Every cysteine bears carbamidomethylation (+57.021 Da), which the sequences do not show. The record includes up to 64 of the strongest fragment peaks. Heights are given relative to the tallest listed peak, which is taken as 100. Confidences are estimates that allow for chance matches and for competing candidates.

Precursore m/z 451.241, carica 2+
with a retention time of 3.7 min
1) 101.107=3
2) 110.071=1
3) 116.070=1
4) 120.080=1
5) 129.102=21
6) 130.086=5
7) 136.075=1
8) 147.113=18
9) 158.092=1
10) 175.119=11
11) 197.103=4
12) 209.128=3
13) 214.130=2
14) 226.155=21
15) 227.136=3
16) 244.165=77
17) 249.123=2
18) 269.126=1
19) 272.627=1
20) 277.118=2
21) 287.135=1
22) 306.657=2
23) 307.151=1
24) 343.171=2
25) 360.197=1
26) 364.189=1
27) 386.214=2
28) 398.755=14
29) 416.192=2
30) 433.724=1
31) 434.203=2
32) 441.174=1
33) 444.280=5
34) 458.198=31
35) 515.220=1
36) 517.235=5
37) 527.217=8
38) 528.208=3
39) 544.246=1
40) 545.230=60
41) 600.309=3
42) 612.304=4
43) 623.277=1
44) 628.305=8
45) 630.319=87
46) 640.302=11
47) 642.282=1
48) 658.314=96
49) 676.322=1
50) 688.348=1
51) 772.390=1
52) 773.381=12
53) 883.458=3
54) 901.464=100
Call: GREDSLPK (confidence 99%)
Chemical formula: C37H64N12O14; Theoretical neutral mass: 900.4665 Da; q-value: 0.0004; Precursor neutral mass: 900.467 Da; Stretches of unproven order: G1-R2
Ions assigned: y1 = 147.113, y2 = 244.165, y4 = 444.280, y6 = 688.348, b2 = 214.130, b3 = 343.171, b4 = 458.198, b5 = 545.230, b6 = 658.314, y1-18 = 129.102, y1-17 = 130.086, y2-18 = 226.155, y2-17 = 227.136, b2-17 = 197.103, b4-17 = 441.174, b5-18 = 527.217, b5-17 = 528.208, b6-18 = 640.302, a5 = 517.235, a6 = 630.319, K immonium = 101.107

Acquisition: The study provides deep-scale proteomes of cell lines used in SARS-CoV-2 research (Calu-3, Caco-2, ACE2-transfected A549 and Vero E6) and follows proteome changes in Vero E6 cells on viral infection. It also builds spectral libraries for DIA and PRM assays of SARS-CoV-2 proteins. Digestion protease: trypsin. The instrument in this experiment was Orbitrap Fusion Lumos.